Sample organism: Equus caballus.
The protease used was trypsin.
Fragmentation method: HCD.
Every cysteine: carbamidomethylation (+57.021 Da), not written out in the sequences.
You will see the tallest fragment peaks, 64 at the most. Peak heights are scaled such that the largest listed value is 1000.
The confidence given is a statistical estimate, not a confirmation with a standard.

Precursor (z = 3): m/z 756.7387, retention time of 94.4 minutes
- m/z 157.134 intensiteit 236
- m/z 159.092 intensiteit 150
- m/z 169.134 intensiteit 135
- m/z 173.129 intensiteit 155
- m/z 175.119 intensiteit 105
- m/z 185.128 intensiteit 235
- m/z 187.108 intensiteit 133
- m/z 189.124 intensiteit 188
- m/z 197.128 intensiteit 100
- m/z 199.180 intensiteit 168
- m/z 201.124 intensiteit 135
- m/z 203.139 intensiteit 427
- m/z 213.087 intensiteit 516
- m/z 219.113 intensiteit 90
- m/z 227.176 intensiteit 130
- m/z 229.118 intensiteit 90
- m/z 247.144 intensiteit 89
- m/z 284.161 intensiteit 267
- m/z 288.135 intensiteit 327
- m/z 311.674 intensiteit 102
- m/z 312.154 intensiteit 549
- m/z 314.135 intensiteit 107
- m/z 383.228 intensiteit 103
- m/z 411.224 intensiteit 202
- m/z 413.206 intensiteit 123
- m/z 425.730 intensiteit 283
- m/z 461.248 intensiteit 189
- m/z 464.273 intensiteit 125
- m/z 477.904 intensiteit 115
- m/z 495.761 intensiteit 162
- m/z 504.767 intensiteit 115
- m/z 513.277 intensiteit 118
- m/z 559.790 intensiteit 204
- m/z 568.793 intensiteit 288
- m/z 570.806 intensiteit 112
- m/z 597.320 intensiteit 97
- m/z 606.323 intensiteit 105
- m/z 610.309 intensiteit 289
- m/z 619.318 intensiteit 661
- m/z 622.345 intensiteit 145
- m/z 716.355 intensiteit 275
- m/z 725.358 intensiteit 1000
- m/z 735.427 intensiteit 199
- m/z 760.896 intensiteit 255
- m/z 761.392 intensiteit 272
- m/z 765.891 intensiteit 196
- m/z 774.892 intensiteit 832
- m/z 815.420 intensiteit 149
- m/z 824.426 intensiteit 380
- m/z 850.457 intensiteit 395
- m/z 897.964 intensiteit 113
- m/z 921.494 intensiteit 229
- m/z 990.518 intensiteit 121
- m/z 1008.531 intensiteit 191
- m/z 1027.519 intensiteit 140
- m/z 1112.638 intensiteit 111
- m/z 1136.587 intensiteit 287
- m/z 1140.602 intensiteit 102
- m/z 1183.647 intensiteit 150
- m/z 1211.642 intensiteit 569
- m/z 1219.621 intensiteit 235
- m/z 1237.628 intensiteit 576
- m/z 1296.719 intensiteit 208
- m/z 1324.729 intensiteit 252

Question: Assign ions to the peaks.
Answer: 203.139 (y_2+), 464.273 (b_4+), 622.345 (b_6+), 311.674 (b_6++), 735.427 (b_7+), 850.457 (b_8+), 425.730 (b_8++), 921.494 (b_9+), 461.248 (b_9++), 1008.531 (b_10+), 504.767 (b_10++), 1136.587 (b_11+), 568.793 (b_11++), 1237.628 (b_12+), 619.318 (b_12++), 725.358 (b_14++), 774.892 (b_15++), 824.426 (b_16++), 897.964 (b_17++), 185.128 (y_2-H2O+), 990.518 (b_10-H2O+), 495.761 (b_10-H2O++), 559.790 (b_11-H2O++), 1219.621 (b_12-H2O+), 610.309 (b_12-H2O++), 716.355 (b_14-H2O++), 765.891 (b_15-H2O++), 815.420 (b_16-H2O++), 173.129 (SI-CO internal), 199.180 (IL-CO internal), 201.124 (SI internal), 213.087 (PD internal), 219.113 (FA internal), 227.176 (IL internal), 229.118 (ID internal), 247.144 (VF internal), 312.154 (PDV internal), 314.135 (TPD internal), 411.224 (PDVV internal), 413.206 (TPDV internal)

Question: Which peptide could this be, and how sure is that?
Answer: RGIHSAIDASQTPDVVFASILA [0.99]

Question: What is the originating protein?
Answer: Adenylate kinase 2, mitochondrial (AK2, F6XJN4), residues 206 to 227.

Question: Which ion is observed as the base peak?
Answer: Peak at m/z 725.358, assigned b_14++: the first 14 residues (RGIHSAIDASQTPD), charge 2+.

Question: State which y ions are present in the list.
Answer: y2.